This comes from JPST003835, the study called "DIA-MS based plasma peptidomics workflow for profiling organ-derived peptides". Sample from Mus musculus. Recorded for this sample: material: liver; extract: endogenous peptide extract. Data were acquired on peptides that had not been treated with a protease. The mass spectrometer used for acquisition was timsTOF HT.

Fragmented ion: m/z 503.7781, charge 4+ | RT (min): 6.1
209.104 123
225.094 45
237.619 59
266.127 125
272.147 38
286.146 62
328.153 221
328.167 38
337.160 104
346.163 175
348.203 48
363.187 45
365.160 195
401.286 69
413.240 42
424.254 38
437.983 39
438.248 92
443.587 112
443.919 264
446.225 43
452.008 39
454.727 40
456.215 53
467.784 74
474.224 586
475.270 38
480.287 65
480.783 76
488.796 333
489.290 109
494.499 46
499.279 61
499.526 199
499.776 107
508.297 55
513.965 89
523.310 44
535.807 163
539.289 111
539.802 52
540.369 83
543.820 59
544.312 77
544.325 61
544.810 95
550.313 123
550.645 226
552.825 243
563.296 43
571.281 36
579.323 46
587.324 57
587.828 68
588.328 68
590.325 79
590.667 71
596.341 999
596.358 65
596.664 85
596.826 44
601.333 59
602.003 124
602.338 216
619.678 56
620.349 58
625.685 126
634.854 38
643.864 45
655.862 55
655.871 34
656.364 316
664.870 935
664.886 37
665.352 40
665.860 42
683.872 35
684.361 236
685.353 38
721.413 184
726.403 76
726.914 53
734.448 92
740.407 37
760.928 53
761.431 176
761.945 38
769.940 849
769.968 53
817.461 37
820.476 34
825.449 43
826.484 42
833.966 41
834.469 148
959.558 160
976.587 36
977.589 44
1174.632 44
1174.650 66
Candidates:
* HAHQPLHSQPQGHRLLR (confidence 99%)
Calculated monoisotopic mass: 2011.0725 Da
Matched intensity: 68%
Cleavages seen: 10 of 16
Source protein: Pleckstrin homology-like domain family A member 1 (Phlda1, Q62392)
Protein positions: 383-399
Observed mass: 2011.083 Da
Residues whose order the peaks leave open: P10-R14, L15-R17
Fragment ions: 209.104: b2 | 237.619: b4(2+) | 266.127: int(HQ) | 286.146: b5(2+) | 328.153: b3-H2O | 346.163: b3 | 348.203: int(PLH) | 401.286: y3 | 443.587: y11(3+) | 446.225: a4 | 454.727: b8(2+) | 456.215: b4-H2O | 474.224: b4 | 480.287: y8-NH3(2+) | 488.796: y8(2+) | 499.279: p-H2O(4+) | 499.526: p-NH3(4+) | 499.776: p-NH3(4+) 13C | 540.369: y4-NH3 | 544.312: y9-NH3(2+) | 544.810: y9-NH3(2+) 13C | 552.825: y9(2+) | 563.296: int(PLHSQ) | 571.281: b5 | 587.828: y10-NH3(2+) | 588.328: y10-NH3(2+) 13C | 596.341: y10(2+) | 602.003: y15(3+) | 602.338: y15(3+) 13C | 625.685: y16(3+) | 655.862: y11-H2O(2+) | 656.364: y11-NH3(2+) | 664.870: y11(2+) | 684.361: b6 | 721.413: y12(2+) | 734.448: y6-NH3 | 760.928: y13-H2O(2+) | 761.431: y13-NH3(2+) | 769.940: y13(2+) | 825.449: y14-NH3(2+) | 833.966: y14(2+) | 959.558: y8-NH3 | 976.587: y8 | 977.589: y8 13C | 1174.650: y10-NH3